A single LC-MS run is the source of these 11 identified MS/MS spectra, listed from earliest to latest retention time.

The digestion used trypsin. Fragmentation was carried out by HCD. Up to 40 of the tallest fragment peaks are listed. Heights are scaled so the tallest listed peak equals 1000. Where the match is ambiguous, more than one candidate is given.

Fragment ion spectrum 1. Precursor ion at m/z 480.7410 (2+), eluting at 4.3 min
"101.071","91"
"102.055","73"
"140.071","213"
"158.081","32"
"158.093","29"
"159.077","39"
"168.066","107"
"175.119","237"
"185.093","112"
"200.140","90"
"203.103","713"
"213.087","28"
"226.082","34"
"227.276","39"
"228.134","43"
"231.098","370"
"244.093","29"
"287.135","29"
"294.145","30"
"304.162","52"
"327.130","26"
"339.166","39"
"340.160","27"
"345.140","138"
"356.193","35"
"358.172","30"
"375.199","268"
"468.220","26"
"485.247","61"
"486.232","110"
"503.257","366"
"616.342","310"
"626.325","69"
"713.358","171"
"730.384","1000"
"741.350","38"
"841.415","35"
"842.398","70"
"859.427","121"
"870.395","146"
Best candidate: TENLQAER, 0.99
Mods: none; Monoisotopic mass: 959.4672 Da; Backbone bonds with an ion: 7 of 7; Order taken from the database: none
Peak annotations:
101.071 Imm-Q
102.055 Imm-E
158.093 y1-NH3+
175.119 y1+
200.140 internal-NL-CO
203.103 a2+
213.087 b2-H2O+
226.082 internal-EN-H2O
228.134 internal-NL
231.098 b2+
244.093 internal-EN
287.135 y2-NH3+
304.162 y2+
327.130 b3-H2O+
345.140 b3+
356.193 internal-NLQ
358.172 y3-NH3+
375.199 y3+
485.247 y4-H2O+
486.232 y4-NH3+
503.257 y4+
616.342 y5+
713.358 y6-NH3+
730.384 y6+
841.415 y7-H2O+
842.398 y7-NH3+
859.427 y7+

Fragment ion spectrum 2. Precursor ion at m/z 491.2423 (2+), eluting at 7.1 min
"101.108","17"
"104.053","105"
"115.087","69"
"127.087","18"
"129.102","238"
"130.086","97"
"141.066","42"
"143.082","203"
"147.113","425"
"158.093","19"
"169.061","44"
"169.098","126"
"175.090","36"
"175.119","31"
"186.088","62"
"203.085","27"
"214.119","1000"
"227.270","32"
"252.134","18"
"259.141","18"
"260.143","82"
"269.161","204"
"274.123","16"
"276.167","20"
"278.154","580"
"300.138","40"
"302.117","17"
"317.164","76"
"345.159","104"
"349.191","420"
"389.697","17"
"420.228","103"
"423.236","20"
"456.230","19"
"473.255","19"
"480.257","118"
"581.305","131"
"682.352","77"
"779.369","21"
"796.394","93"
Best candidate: ANNTTGFTR, 0.90
Mods: none; Monoisotopic mass: 980.4676 Da; Backbone bonds with an ion: 7 of 8; Order taken from the database: A1-N2
Peak annotations:
158.093 a2+
169.061 b2-NH3+
175.119 y1+
186.088 b2+
259.141 y2-NH3+
276.167 y2+
389.697 y7-H2O++
423.236 y3+
480.257 y4+
581.305 y5+
682.352 y6+
779.369 y7-NH3+
796.394 y7+

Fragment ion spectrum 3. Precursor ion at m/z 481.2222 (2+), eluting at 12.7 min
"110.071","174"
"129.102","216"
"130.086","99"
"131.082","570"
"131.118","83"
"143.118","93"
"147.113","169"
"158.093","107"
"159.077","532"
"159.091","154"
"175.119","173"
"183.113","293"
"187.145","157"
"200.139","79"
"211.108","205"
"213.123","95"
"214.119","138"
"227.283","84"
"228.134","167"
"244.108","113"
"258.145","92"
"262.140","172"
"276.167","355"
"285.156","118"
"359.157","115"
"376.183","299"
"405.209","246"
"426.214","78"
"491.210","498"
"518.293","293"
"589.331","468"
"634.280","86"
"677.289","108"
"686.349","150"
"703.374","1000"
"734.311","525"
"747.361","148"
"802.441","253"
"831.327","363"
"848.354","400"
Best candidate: LNGWDNDK, 0.99
Mods: none; Monoisotopic mass: 960.4301 Da; Backbone bonds with an ion: 7 of 7; Order taken from the database: none
Peak annotations:
129.102 y1-H2O+
130.086 y1-NH3+
147.113 y1+
159.091 Imm-W
200.139 a2+
211.108 b2-NH3+
228.134 b2+
262.140 y2+
285.156 b3+
359.157 y3-NH3+
376.183 y3+
491.210 y4+
677.289 y5+
734.311 y6+
831.327 y7-NH3+
848.354 y7+
Probable second peptide in the scan: SAVNAIETR/2 at m/z 480.76, with b2+ 159.077, y1+ 175.119, b3+ 258.145, y2+ 276.167, y3+ 405.209, y4+ 518.293, y5+ 589.331, y6+ 703.374, y7+ 802.441

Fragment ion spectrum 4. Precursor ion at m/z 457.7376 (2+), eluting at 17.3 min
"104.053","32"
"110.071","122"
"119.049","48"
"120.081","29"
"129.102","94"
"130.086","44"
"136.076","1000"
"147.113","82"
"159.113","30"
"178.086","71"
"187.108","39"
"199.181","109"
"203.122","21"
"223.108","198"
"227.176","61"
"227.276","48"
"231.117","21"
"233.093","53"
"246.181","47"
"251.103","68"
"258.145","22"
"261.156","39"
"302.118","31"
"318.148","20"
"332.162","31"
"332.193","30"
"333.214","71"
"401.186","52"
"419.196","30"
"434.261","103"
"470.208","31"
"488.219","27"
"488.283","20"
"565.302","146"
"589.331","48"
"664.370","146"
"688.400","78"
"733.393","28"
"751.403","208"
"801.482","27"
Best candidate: YSVMTSVK, 0.99
Mods: none; Monoisotopic mass: 913.4579 Da; Backbone bonds with an ion: 7 of 7; Order taken from the database: none
Peak annotations:
104.053 Imm-M
129.102 y1-H2O+
130.086 y1-NH3+
136.076 Imm-Y
147.113 y1+
159.113 internal-SV-CO
187.108 internal-SV
203.122 internal-VM-CO
223.108 a2+
231.117 internal-VM
233.093 b2-H2O+
246.181 y2+
251.103 b2+
318.148 internal-SVM
332.162 b3-H2O+
333.214 y3+
419.196 internal-SVMT
434.261 y4+
565.302 y5+
664.370 y6+
733.393 y7-H2O+
751.403 y7+

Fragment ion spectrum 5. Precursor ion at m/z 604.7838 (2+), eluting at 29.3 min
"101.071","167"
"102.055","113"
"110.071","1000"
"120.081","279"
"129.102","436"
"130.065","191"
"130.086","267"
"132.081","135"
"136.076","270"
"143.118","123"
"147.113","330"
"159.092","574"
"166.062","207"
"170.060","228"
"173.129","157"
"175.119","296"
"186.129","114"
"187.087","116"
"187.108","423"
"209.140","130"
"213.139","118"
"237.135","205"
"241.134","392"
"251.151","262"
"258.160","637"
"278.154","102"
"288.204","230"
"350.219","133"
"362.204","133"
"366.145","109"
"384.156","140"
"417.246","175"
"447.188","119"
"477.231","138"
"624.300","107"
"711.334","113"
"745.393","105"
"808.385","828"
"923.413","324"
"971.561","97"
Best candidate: WVDPSFDQSK, 0.99
Mods: none; Monoisotopic mass: 1207.5510 Da; Backbone bonds with an ion: 7 of 9; Order taken from the database: W1-V2, Q8-S9
Peak annotations:
101.071 Imm-Q
120.081 Imm-F
129.102 y1-H2O+
130.086 y1-NH3+
147.113 y1+
159.092 Imm-W
258.160 a2+
362.204 y3+
447.188 internal-DPSF
477.231 y4+
624.300 y5+
711.334 y6+
808.385 y7+
923.413 y8+

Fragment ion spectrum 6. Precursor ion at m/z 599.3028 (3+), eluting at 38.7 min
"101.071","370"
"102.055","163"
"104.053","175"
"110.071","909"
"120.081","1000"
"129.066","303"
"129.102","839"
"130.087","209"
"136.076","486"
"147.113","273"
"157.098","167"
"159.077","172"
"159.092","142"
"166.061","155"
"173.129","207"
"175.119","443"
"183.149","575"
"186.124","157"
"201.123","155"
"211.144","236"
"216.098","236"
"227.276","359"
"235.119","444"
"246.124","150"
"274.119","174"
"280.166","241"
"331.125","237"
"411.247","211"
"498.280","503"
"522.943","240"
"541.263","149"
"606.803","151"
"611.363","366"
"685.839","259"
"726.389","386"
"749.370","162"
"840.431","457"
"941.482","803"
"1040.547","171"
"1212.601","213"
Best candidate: GASPLSAGDVTNDLSHVR, 0.99
Mods: none; Monoisotopic mass: 1794.8860 Da; Backbone bonds with an ion: 12 of 17; Order taken from the database: G1-A2, P4-L5, S6-A7, G8-D9, H16-V17
Peak annotations:
101.071 a2+
110.071 Imm-H
129.066 b2+
159.077 internal-AS
173.129 internal-LS-CO
175.119 y1+
183.149 internal-PL-CO
201.123 internal-LS
211.144 internal-PL
216.098 b3+
331.125 internal-TND
411.247 y3+
498.280 y4+
541.263 internal-PLSAGD
606.803 y11++
611.363 y5+
685.839 y13++
726.389 y6+
840.431 y7+
941.482 y8+
1040.547 y9+
1212.601 y11+

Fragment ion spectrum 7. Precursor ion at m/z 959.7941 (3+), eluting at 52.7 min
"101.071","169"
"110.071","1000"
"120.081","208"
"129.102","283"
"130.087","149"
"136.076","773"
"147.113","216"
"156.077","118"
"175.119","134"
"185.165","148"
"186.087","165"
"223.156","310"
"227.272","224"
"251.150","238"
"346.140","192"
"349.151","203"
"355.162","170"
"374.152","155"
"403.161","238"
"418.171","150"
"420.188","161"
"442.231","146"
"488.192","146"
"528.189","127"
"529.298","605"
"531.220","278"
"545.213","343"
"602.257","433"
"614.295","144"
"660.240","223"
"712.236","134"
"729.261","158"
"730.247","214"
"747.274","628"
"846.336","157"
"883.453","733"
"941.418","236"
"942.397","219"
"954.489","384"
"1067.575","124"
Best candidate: (-17.03)-QAYGQALAM(+15.99)YHGQTYQIAPEQPLGDK, 0.90
Mods: cyclisation to pyroglutamate on the N-terminus and oxidation on M9; Monoisotopic mass: 2876.3439 Da; Backbone bonds with an ion: 9 of 25; Order taken from the database: Q1-Y3, L7-Q16, P19-Q21, P22-D25
Peak annotations:
101.071 Imm-Q
110.071 Imm-H
129.102 y1-H2O+
130.087 y1-NH3+
136.076 Imm-Y
147.113 y1+
186.087 internal-GQ
346.140 b3+
349.151 internal-YGQ
355.162 internal-PEQ
403.161 b4+
420.188 internal-AYGQ
442.231 y8++
529.298 y5+
531.220 b5+
602.257 b6+
883.453 y8+
954.489 y9+
1067.575 y10+

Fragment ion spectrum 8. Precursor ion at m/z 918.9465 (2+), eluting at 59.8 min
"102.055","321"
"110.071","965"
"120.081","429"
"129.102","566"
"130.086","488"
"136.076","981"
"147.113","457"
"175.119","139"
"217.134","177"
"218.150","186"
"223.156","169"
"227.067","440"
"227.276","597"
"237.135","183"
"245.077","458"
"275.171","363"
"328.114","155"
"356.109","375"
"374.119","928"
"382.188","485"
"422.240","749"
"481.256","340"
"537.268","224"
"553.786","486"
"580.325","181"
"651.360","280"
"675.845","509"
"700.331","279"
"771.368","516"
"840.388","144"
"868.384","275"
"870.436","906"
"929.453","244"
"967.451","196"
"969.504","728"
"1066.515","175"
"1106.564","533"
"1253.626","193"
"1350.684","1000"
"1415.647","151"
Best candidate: EDELPFHVVAYDFGAK, 0.99
Mods: none; Monoisotopic mass: 1835.8730 Da; Backbone bonds with an ion: 14 of 15; Order taken from the database: E1-D2
Peak annotations:
102.055 a1+
110.071 Imm-H
120.081 Imm-F
129.102 y1-H2O+
130.086 y1-NH3+
136.076 Imm-Y
147.113 y1+
218.150 y2+
227.067 b2-H2O+
237.135 internal-HV
245.077 b2+
275.171 y3+
356.109 b3-H2O+
374.119 b3+
382.188 internal-PFH
422.240 y4+
481.256 internal-PFHV
537.268 y5+
553.786 y10++
580.325 internal-PFHVV
651.360 internal-PFHVVA
675.845 y12++
700.331 y6+
771.368 y7+
840.388 a7+
868.384 b7+
870.436 y8+
967.451 b8+
969.504 y9+
1066.515 b9+
1106.564 y10+
1253.626 y11+
1350.684 y12+
1415.647 b12+

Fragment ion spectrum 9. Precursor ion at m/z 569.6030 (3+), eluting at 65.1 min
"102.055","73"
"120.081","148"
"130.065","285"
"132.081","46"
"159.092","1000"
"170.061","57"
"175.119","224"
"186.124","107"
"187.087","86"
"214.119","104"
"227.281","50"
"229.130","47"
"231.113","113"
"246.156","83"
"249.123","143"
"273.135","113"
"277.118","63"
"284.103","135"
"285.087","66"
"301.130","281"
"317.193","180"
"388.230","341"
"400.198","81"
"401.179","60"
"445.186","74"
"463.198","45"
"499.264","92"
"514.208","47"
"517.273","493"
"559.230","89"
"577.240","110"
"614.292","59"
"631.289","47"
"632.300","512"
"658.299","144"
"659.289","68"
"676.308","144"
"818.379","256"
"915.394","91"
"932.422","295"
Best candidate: EFWNVVNWDEAAAR, 0.99
Mods: none; Monoisotopic mass: 1705.7849 Da; Backbone bonds with an ion: 12 of 13; Order taken from the database: E1-F2
Peak annotations:
102.055 a1+
120.081 Imm-F
159.092 Imm-W
175.119 y1+
186.124 internal-NV-CO
214.119 internal-NV
229.130 y2-NH3+
246.156 y2+
249.123 a2+
273.135 internal-WN-CO
277.118 b2+
301.130 internal-WN
317.193 y3+
388.230 y4+
400.198 internal-WNV
401.179 y7-NH3++
445.186 b3-H2O+
463.198 b3+
499.264 y5-H2O+
517.273 y5+
559.230 b4-H2O+
577.240 b4+
614.292 y6-H2O+
632.300 y6+
658.299 b5-H2O+
659.289 b5-NH3+
676.308 b5+
818.379 y7+
915.394 y8-NH3+
932.422 y8+

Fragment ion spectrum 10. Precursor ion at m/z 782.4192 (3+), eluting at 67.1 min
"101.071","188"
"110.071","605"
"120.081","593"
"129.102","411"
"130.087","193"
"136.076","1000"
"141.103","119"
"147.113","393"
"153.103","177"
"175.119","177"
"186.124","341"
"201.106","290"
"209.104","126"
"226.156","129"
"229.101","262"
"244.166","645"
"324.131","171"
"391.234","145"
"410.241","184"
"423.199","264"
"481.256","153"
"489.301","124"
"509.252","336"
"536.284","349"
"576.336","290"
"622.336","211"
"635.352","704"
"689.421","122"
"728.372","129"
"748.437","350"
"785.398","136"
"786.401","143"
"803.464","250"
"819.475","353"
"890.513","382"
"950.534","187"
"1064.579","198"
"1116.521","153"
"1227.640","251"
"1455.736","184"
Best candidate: AHDVIVIAAPMYNFNISTQLK, 0.99
Mods: none; Monoisotopic mass: 2344.2249 Da; Backbone bonds with an ion: 16 of 20; Order taken from the database: A1-H2, P10-M11, T18-L20
Peak annotations:
101.071 Imm-Q
110.071 Imm-H
120.081 Imm-F
129.102 y1-H2O+
130.087 y1-NH3+
136.076 Imm-Y
147.113 y1+
201.106 internal-PM-CO
209.104 b2+
229.101 internal-PM
324.131 b3+
410.241 b8++
423.199 b4+
489.301 y4+
536.284 b5+
576.336 y5+
635.352 b6+
689.421 y6+
728.372 y12++
748.437 b7+
803.464 y7+
819.475 b8+
890.513 b9+
950.534 y8+
1064.579 y9+
1227.640 y10+
1455.736 y12+

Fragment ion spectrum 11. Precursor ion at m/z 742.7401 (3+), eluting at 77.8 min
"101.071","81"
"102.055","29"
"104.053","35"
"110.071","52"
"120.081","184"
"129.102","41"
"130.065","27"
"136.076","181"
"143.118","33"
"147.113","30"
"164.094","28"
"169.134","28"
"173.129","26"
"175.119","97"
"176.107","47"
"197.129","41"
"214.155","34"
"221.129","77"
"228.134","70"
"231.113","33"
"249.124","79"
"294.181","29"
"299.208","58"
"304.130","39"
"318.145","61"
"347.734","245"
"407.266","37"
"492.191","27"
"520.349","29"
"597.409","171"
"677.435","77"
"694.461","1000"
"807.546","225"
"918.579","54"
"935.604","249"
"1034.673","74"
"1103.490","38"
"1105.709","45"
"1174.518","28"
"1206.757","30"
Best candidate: FTSYIGMGYTAVQLPPVILR, 0.90
Mods: none; Monoisotopic mass: 2225.1918 Da; Backbone bonds with an ion: 9 of 19; Order taken from the database: F1-T2, S3-Y9, P16-L19
Peak annotations:
101.071 Imm-Q
104.053 Imm-M
120.081 Imm-F
136.076 Imm-Y
169.134 internal-PV-CO
175.119 y1+
197.129 internal-PV
221.129 a2+
228.134 internal-VQ
231.113 b2-H2O+
249.124 b2+
294.181 internal-PPV
299.208 y5++
318.145 b3-H2O+
347.734 y6++
407.266 internal-LPPV
520.349 internal-PPVIL
597.409 y5+
677.435 y6-NH3+
694.461 y6+
807.546 y7+
918.579 y8-NH3+
935.604 y8+
1034.673 y9+
1103.490 b10-H2O+
1105.709 y10+
1174.518 b11-H2O+
1206.757 y11+